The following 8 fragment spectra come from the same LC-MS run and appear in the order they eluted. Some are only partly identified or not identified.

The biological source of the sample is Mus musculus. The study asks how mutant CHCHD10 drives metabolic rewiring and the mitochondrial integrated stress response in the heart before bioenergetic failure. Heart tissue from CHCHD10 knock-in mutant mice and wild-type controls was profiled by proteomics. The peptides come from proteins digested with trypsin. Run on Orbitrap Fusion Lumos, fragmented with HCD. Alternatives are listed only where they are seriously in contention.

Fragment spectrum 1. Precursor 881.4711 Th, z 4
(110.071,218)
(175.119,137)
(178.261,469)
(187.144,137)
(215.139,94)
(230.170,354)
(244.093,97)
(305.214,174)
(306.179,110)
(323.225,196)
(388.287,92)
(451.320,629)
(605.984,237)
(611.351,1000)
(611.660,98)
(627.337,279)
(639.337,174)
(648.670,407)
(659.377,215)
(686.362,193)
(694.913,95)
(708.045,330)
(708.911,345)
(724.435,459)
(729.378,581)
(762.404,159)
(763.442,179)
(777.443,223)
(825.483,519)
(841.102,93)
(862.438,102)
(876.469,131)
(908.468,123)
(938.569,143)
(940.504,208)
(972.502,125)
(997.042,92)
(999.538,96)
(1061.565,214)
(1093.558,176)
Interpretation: (+304.21)-K(+304.21)AYW(+31.99)QVHM(+15.99)DQLEVGNELTLC(+57.02)K(+304.21) 0.85; another sequence or form 0.15
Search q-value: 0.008
Peaks accounted for: y1 (451.32); y2 (611.35); y2++ (306.18); y3 (724.44); y4 (825.48); y5 (938.57); b5++ (659.38); b6++ (708.91); b7++ (777.44); b9++ (908.47); b9+++ (605.98); b10++ (972.50); b10+++ (648.67); b11+++ (686.36); b12++ (1093.56); b12+++ (729.38); b13+++ (762.40); b16+++ (862.44); int LT-CO (187.14); int LT (215.14); int DQ (244.09); imm H (110.07); whole tag (305.21)

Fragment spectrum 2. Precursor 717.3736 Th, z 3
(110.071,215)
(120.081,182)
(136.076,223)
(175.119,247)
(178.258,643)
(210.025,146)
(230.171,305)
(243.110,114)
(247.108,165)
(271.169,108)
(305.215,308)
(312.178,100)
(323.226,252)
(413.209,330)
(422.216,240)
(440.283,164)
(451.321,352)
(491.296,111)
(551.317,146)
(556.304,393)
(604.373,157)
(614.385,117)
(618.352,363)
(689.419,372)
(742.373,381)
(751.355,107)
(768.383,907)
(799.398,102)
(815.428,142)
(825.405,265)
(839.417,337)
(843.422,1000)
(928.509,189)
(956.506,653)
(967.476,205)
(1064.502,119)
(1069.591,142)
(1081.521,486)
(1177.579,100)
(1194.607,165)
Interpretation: (+304.21)-Q(-17.03)YYTLLNQAPDMLHR 0.70; another sequence or form 0.30
Peaks accounted for: y1 (175.12); y2 (312.18); y4 (556.30); y6 (768.38); y7 (839.42); y8 (967.48); y9 (1081.52); y10 (1194.61); b3 (742.37); b4 (843.42); b5 (956.51); b6 (1069.59); y6-NH3 (751.36); y9-NH3 (1064.50); y10-NH3 (1177.58); b4-H2O (825.41); a2 (551.32); a4 (815.43); a5 (928.51); int NQ (243.11); imm H (110.07); imm Y (136.08); whole tag (305.22)

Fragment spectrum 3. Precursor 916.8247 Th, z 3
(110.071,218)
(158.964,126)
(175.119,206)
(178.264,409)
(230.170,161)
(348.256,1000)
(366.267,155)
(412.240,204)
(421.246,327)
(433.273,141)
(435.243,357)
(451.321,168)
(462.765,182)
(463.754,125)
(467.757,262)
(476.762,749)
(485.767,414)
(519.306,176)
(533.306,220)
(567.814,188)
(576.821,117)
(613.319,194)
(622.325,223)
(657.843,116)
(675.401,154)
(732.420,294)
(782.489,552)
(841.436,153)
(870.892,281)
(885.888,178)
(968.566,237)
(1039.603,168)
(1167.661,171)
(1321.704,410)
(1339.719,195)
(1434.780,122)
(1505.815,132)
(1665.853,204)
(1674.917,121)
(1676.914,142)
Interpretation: (+304.21)-QIEGHTIC(+57.02)ALGD(-18.01)GAAWPVQGLIR 0.85; another sequence or form 0.15
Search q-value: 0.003
From protein: NADH dehydrogenase [ubiquinone] flavoprotein 1, mitochondrial (Ndufv1, Q91YT0)
Residues: 418-440
Organism: Mus musculus
Peaks accounted for: y1 (175.12); y7 (782.49); y8 (968.57); y9 (1039.60); y11 (1167.66); y13 (1321.70); y14 (1434.78); y15 (1505.82); y16 (1665.85); b1 (433.27); b3 (675.40); b4 (732.42); b5++ (435.24); b6++ (485.77); b8++ (622.33); b9++ (657.84); b6-H2O++ (476.76); b7-H2O++ (533.31); b8-H2O++ (613.32); imm H (110.07)

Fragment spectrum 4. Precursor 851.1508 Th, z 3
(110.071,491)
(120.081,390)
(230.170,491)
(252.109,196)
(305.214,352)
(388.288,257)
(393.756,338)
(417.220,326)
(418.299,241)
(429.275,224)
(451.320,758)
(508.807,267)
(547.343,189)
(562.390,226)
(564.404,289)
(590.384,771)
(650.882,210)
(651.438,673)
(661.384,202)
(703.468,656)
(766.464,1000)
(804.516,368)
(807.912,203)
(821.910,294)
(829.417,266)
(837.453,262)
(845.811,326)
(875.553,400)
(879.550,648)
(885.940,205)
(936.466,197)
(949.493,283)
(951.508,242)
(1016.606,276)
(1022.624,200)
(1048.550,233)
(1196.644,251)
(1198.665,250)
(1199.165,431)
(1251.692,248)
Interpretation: K(+304.21)VITAFNDDLNHLDSLK(+304.21) 0.75; (+304.21)-KVITAFNDDLNHLDSLK(+304.21) 0.10
The site of the modification is ambiguous.
From protein: Beta-globin (Hbbt1, A8DUL0)
Residues: 67-83
Organism: Mus musculus
Peaks accounted for for the leading candidate: y1 (451.32); y2 (564.40); y3 (651.44); y4 (766.46); y5 (879.55); y6 (1016.61); y6++ (508.81); imm H (110.07); imm F (120.08); whole tag (305.21)

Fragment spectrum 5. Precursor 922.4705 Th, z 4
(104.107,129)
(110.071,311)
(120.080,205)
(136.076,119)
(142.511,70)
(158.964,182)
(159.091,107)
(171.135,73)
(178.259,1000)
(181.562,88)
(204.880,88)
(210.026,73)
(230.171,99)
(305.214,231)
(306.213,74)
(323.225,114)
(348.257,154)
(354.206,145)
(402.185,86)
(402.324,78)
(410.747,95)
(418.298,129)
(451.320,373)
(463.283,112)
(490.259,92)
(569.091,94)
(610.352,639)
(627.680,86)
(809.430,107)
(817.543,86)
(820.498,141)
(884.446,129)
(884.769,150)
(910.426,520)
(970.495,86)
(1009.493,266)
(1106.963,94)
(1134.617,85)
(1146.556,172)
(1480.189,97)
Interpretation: (+304.21)-TGFPLSGSSFTPTHAFLATWEHVGAYEEVSR selected as M+1 0.90
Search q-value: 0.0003
Peaks accounted for: y4 (490.26); y8 (910.43); y9 (1009.49); y10 (1146.56); b2 (463.28); b3 (610.35); b5 (820.50); b16++ (970.50); imm H (110.07); imm F (120.08); imm Y (136.08); imm W (159.09); whole tag (305.21)

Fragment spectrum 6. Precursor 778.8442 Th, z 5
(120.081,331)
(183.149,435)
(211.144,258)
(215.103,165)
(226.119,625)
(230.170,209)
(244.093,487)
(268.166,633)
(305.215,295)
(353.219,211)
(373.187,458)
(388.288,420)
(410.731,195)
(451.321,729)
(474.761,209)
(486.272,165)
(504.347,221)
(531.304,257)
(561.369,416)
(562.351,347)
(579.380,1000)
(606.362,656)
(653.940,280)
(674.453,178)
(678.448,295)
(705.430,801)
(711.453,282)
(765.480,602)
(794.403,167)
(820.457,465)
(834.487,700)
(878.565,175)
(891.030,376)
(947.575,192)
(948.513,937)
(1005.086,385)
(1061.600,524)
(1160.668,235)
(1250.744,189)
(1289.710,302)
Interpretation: (+304.21)-KAGLSLK(+304.21)DMDLIDVNEAFAPQFLSVQK(+304.21) 0.50; K(+304.21)AGLSLK(+304.21)DMDLIDVNEAFAPQFLSVQK(+304.21) 0.45
The site of the modification is ambiguous.
From protein: 3-ketoacyl-CoA thiolase, mitochondrial (Acaa2, Q8BWT1)
Residues: 306-332
Organism: Mus musculus
Peaks accounted for for the leading candidate: y1 (451.32); y2 (579.38); y3 (678.45); y4 (765.48); y5 (878.57); y8 (1250.74); b2 (504.35); b3 (561.37); b4 (674.45); b7++ (653.94); b8++ (711.45); b10++ (834.49); b11++ (891.03); b12++ (947.58); b13++ (1005.09); y2-NH3 (562.35); int DV (215.10); int PQ (226.12); int NE (244.09); int PQF (373.19); int PQFL (486.27); int K(+304.21)DMD (794.40); imm F (120.08); whole tag (305.22)

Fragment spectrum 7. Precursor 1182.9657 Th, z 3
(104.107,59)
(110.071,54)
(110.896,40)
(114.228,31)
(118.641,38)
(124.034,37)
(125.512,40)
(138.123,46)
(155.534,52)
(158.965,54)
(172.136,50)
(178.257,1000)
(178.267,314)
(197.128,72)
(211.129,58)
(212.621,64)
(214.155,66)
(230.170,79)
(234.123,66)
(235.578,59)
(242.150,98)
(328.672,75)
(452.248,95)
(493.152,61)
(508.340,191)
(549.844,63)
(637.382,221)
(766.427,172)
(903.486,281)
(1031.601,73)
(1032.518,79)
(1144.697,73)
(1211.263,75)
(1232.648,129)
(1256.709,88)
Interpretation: QLEVEK(+304.21)LELQSALEEAEASLEHEEGK(+304.21) 0.90
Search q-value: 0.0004
From protein: Myosin-6 (Myh6, Q02566)
Residues: 1534-1559
Organism: Mus musculus
Peaks accounted for: y2 (508.34); y3 (637.38); y4 (766.43); y5 (903.49); y5++ (452.25); y6 (1032.52); y8 (1232.65); b2 (242.15); b6 (1031.60); b7 (1144.70); b8-NH3 (1256.71); a2 (214.16); imm H (110.07)

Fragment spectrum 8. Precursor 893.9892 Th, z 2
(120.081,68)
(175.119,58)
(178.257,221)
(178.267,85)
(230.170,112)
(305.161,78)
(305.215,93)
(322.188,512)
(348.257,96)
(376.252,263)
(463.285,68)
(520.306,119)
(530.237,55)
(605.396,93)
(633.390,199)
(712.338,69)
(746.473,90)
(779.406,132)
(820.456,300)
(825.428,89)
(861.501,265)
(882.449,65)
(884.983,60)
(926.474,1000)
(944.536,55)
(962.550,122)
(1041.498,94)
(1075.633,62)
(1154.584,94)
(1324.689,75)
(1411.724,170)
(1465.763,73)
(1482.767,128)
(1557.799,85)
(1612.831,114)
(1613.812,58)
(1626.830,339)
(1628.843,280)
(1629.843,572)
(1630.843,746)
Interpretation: (+304.21)-ASGIIDTLFQDRF 0.99
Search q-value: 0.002
From protein: Clusterin (Clu, Q06890)
Residues: 182-194
Organism: Mus musculus
Specificity: one end was not made by the enzyme
Peaks accounted for: y2 (322.19); y5 (712.34); y6 (825.43); y7 (926.47); y8 (1041.50); y9 (1154.58); y11 (1324.69); y12 (1411.72); b1 (376.25); b2 (463.29); b3 (520.31); b4 (633.39); b5 (746.47); b6 (861.50); b7 (962.55); b8 (1075.63); y2-NH3 (305.16); b7-H2O (944.54); a1 (348.26); a4 (605.40); parent-H2O++ (884.98); imm F (120.08); whole tag (305.22)